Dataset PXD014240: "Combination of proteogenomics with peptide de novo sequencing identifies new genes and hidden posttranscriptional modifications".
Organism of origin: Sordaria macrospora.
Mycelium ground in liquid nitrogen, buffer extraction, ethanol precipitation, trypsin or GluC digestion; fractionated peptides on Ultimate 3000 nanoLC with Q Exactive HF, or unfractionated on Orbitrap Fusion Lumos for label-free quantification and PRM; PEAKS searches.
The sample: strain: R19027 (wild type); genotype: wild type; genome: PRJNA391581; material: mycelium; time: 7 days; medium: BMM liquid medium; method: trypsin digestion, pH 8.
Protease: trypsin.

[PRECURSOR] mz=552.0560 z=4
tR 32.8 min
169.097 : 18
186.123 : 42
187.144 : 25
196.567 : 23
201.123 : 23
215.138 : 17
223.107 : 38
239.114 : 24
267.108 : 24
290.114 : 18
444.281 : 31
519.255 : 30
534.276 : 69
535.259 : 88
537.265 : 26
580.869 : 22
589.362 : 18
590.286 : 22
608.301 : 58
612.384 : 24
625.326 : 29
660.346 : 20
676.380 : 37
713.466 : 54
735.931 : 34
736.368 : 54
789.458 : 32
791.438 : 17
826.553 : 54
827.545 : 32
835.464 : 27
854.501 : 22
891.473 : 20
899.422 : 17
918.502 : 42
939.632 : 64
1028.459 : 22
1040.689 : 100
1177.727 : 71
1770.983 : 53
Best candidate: KGSYTAQYEHTILLRPTVK
Conf.: 0.99
Molecular formula: C100H161N27O29; Calculated monoisotopic mass: 2204.1954 Da; Precursor error: -0.2 ppm; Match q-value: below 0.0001; Taxon: Sordaria macrospora
Fragment assignments:
m/z 1040.689: y9
m/z 1177.727: y10
m/z 939.632: y8
m/z 608.301: b6
m/z 736.368: b7
m/z 826.553: y7
m/z 713.466: y6
m/z 186.123: b2
m/z 444.281: y4
m/z 519.255: b5-H2O
m/z 537.265: b5
m/z 187.144: int. TI-CO
m/z 267.108: int. EH
m/z 239.114: int. HT
m/z 201.123: int. TV
m/z 1028.459: b9
m/z 580.869: y10-NH3^2
m/z 590.286: b6-H2O
m/z 169.097: b2-NH3
m/z 215.138: int. TI
m/z 899.422: b8